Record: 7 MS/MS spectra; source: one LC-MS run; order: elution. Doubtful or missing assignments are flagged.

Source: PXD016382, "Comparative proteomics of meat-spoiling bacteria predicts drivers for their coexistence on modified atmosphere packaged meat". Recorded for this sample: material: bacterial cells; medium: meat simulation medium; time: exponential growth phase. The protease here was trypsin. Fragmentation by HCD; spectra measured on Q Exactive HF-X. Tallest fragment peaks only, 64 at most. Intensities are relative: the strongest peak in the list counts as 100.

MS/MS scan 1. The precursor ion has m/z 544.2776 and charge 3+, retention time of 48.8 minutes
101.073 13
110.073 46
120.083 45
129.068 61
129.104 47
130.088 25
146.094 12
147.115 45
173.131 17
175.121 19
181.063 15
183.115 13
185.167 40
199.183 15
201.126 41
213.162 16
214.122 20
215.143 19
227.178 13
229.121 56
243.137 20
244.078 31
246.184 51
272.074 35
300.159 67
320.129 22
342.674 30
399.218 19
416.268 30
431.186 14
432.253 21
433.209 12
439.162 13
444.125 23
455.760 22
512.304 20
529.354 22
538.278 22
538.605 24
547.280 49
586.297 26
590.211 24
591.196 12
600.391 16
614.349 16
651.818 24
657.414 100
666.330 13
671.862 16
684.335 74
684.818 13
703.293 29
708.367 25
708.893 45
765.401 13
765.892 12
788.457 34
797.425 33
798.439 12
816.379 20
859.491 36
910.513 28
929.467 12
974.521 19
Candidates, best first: {"QC(cam)DGFILLHN(deam)GEVK": "almost certain"}
Formula: C71H111N19O23S
Theoretical neutral mass: 1629.7821 Da
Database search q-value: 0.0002
Peak labels: 101.073 is a1+ | 110.073 is immonium H | 120.083 is immonium F | 129.104 is y1-H2O+ | 130.088 is y1-NH3+ | 147.115 is y1+ | 199.183 is int IL-CO | 201.126 is int EV-CO | 227.178 is int IL | 229.121 is int EV | 246.184 is y2+ | 272.074 is b2-NH3+ | 320.129 is int DGF | 342.674 is y6++ | 399.218 is y7++ | 432.253 is y4+ | 439.162 is int HN(deam)GE | 444.125 is b4-NH3+ | 455.760 is y8++ | 512.304 is y9++ | 538.278 is precursor-H2O+++ | 538.605 is precursor-NH3+++ | 547.280 is y5+ | 590.211 is b5-H2O+ | 591.196 is b5-NH3+ | 614.349 is y11++ | 666.330 is y6-H2O+ | 671.862 is y12++ | 684.335 is y6+ | 703.293 is b6-H2O+ | 797.425 is y7+ | 816.379 is b7-H2O+ | 910.513 is y8+ | 929.467 is b8-H2O+

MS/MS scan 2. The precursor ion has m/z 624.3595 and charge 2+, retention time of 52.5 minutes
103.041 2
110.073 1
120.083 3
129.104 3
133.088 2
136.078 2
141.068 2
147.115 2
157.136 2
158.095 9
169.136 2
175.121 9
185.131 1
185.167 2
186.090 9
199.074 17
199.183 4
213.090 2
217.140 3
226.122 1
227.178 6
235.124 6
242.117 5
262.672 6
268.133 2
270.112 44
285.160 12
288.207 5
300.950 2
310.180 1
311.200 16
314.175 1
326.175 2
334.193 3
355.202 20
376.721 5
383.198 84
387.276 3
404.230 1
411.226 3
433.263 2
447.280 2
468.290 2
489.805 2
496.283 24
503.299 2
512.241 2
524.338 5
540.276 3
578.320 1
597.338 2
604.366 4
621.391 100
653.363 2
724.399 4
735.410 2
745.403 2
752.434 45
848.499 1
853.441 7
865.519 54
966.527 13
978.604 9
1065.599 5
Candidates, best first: {"TN(-nh3)AILMPHVIR": "more likely than not"}
Peak labels: 110.073 is immonium H | 157.136 is int AI-CO | 158.095 is y1-NH3+ | 175.121 is y1+ | 185.131 is int AI | 199.074 is b2+ | 199.183 is int IL-CO | 227.178 is int IL | 235.124 is int PH | 242.117 is a3+ | 270.112 is b3+ | 288.207 is y2+ | 311.200 is y5++ | 334.193 is int PHV | 355.202 is a4+ | 376.721 is y6++ | 383.198 is b4+ | 387.276 is y3+ | 433.263 is y7++ | 447.280 is int PHVI | 468.290 is a5+ | 489.805 is y8++ | 496.283 is b5+ | 524.338 is y4+ | 604.366 is y5-NH3+ | 621.391 is y5+ | 735.410 is y6-NH3+ | 752.434 is y6+ | 848.499 is y7-NH3+ | 865.519 is y7+ | 978.604 is y8+

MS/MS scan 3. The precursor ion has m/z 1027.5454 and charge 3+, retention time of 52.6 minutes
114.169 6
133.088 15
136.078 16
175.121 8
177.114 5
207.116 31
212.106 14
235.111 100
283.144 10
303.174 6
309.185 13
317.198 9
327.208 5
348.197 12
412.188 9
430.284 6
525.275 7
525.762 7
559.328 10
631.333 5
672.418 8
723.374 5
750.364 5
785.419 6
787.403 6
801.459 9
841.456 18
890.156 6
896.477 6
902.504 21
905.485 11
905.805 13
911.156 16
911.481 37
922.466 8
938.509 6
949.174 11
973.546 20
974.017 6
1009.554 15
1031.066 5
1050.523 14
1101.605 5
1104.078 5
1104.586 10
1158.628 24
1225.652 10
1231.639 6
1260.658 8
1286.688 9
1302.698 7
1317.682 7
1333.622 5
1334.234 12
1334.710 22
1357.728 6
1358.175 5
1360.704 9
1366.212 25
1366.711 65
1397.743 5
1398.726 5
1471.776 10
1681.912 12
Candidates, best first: {"YALPNAEIM(ox)IHQPLGGAQGQATEIEIAAR with an M+2 precursor": "almost certain"}
Formula: C134H216N38O43S
Theoretical neutral mass: 3077.5604 Da
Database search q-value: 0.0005
Peak labels: 136.078 is immonium Y | 175.121 is y1+ | 207.116 is a2+ | 212.106 is int PN | 235.111 is b2+ | 283.144 is int PNA | 317.198 is y3+ | 348.197 is b3+ | 412.188 is int PNAE | 430.284 is y4+ | 525.275 is int PNAEI | 559.328 is y5+ | 672.418 is y6+ | 801.459 is y7+ | 841.456 is y17++ | 896.477 is y18-H2O++ | 902.504 is y8+ | 905.485 is y18++ | 973.546 is y9+ | 974.017 is y19++ | 1101.605 is y10+ | 1104.078 is y21++ | 1104.586 is y21++ isotope | 1158.628 is y11+ | 1260.658 is y24++ | 1286.688 is y12+ | 1317.682 is y25++ | 1357.728 is y13+ | 1366.212 is y26++ | 1366.711 is y26++ isotope | 1471.776 is y15+ | 1681.912 is y17+

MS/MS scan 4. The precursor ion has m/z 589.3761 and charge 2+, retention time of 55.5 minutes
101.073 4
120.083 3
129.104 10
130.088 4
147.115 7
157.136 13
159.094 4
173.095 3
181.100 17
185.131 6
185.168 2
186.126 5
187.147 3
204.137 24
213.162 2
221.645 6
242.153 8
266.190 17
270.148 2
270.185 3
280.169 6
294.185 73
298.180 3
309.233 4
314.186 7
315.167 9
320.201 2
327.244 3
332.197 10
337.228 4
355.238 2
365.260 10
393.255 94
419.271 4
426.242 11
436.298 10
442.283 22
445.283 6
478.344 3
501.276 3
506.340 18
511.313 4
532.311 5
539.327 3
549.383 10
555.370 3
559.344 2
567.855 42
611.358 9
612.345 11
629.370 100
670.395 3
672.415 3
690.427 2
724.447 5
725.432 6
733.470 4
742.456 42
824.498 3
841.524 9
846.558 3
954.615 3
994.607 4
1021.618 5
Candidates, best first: unknown

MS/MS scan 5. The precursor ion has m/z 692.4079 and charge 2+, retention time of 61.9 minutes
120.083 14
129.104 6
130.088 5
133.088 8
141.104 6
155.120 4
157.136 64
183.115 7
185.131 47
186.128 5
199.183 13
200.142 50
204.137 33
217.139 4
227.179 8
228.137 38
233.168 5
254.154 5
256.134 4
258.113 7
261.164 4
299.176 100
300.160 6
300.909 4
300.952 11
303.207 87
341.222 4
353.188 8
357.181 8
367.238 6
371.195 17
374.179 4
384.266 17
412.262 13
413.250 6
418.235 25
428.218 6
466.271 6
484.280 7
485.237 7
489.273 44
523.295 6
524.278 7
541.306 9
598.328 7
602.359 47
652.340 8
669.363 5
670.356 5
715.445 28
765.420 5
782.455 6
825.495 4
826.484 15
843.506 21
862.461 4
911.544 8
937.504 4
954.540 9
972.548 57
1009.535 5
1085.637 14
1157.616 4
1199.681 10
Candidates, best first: unassigned

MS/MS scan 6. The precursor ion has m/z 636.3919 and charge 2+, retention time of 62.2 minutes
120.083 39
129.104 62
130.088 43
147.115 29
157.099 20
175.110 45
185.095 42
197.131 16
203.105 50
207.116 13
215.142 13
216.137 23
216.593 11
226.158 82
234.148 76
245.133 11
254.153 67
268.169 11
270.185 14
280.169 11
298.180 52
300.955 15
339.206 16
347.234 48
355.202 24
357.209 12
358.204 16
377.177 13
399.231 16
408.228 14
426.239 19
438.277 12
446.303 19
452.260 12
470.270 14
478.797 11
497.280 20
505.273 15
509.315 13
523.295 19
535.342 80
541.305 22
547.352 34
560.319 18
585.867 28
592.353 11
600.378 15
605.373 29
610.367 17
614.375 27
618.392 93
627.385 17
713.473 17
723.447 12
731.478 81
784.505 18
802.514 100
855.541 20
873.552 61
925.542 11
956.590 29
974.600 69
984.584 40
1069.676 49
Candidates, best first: {"TTLT(-h2o)AAIATVLSK": "about even"}
Peak labels: 129.104 is y1-H2O+ | 130.088 is y1-NH3+ | 147.115 is y1+ | 175.110 is a2+ | 185.095 is b2-H2O+ | 197.131 is int LT(-h2o) | 203.105 is b2+ | 215.142 is int TL | 216.137 is y2-H2O+ | 234.148 is y2+ | 268.169 is int LT(-h2o)A | 298.180 is b3-H2O+ | 339.206 is int LT(-h2o)AA | 347.234 is y3+ | 399.231 is b4+ | 446.303 is y4+ | 452.260 is b5-H2O+ | 470.270 is b5+ | 478.797 is y10++ | 523.295 is b6-H2O+ | 535.342 is y11++ | 541.305 is b6+ | 547.352 is y5+ | 585.867 is y12++ | 600.378 is y6-H2O+ | 618.392 is y6+ | 627.385 is precursor-H2O++ | 713.473 is y7-H2O+ | 731.478 is y7+ | 784.505 is y8-H2O+ | 802.514 is y8+ | 855.541 is y9-H2O+ | 873.552 is y9+ | 925.542 is b10+ | 956.590 is y10+ | 1069.676 is y11+

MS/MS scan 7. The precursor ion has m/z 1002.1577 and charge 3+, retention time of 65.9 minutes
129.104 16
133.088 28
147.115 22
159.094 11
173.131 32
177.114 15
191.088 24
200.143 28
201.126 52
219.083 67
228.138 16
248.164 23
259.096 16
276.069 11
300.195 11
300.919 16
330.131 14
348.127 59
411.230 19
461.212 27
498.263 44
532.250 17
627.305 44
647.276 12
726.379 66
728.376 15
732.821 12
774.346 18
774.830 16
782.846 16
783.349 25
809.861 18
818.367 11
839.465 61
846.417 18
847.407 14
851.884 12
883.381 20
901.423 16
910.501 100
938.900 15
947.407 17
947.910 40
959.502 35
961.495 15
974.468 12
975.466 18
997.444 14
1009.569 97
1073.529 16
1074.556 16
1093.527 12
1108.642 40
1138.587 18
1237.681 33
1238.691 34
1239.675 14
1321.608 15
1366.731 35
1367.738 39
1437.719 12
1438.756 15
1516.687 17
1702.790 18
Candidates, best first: {"M(ox)AELADKAINDC(cam)DTAEEVVALVESYTK with an M+3 precursor": "almost certain"}
Formula: C126H205N31O49S2
Theoretical neutral mass: 3000.3944 Da
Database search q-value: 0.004
Peak labels: 129.104 is y1-H2O+ | 147.115 is y1+ | 191.088 is a2+ | 200.143 is int KA | 219.083 is b2+ | 228.138 is int IN | 248.164 is y2+ | 259.096 is int EE | 276.069 is int DC(cam) | 330.131 is int AEE | 348.127 is b3+ | 411.230 is y3+ | 461.212 is b4+ | 498.263 is y4+ | 532.250 is b5+ | 627.305 is y5+ | 647.276 is b6+ | 726.379 is y6+ | 782.846 is b14++ | 783.349 is b14++ isotope | 809.861 is b15-NH3++ | 818.367 is b15++ | 839.465 is y7+ | 846.417 is b8+ | 910.501 is y8+ | 938.900 is b17-NH3++ | 947.407 is b17++ | 947.910 is b17++ isotope | 959.502 is b9+ | 1009.569 is y9+ | 1108.642 is y10+ | 1237.681 is y11+ | 1238.691 is y11+ isotope | 1366.731 is y12+ | 1367.738 is y12+ isotope